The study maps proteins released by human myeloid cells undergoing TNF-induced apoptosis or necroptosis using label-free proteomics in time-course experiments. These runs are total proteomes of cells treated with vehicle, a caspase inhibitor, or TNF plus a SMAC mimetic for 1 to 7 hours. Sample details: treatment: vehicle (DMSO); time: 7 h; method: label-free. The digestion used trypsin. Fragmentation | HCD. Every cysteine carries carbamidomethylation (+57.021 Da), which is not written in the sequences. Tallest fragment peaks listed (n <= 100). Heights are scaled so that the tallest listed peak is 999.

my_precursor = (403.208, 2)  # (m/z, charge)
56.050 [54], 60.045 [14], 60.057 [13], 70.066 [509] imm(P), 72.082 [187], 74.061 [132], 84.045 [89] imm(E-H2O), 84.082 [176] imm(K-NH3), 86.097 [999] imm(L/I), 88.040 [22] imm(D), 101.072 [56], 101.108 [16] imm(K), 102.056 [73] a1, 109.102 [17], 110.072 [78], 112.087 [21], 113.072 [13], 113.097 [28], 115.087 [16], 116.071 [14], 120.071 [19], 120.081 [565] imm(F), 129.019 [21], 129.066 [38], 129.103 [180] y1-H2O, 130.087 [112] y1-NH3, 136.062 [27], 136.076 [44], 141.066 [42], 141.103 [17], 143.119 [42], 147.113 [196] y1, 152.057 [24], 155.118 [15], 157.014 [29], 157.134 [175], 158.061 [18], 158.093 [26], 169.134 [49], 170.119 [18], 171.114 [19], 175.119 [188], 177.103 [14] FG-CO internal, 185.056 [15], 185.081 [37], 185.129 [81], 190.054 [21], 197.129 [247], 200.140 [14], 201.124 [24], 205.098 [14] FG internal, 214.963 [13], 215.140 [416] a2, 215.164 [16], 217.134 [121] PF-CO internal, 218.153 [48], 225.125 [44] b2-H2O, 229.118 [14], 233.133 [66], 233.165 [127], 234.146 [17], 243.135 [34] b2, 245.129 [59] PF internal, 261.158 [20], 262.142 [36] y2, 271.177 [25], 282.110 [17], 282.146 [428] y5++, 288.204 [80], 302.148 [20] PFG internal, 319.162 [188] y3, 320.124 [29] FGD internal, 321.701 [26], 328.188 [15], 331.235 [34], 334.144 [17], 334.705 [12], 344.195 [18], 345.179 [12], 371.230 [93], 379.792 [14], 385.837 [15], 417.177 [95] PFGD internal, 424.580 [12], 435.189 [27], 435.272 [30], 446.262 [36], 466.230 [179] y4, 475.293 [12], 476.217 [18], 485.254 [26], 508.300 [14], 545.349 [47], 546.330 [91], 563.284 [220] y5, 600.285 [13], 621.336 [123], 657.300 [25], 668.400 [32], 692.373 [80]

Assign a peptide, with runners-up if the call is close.
ELPFGDK (90%)

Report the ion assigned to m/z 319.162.
m/z 319.162 corresponds to y3, i.e. the last 3 residues (GDK), charge 1+.

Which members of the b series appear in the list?
b2.

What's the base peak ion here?
m/z 86.097, ion imm(L/I), the immonium ion of leucine or isoleucine.

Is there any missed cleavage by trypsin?
None were missed.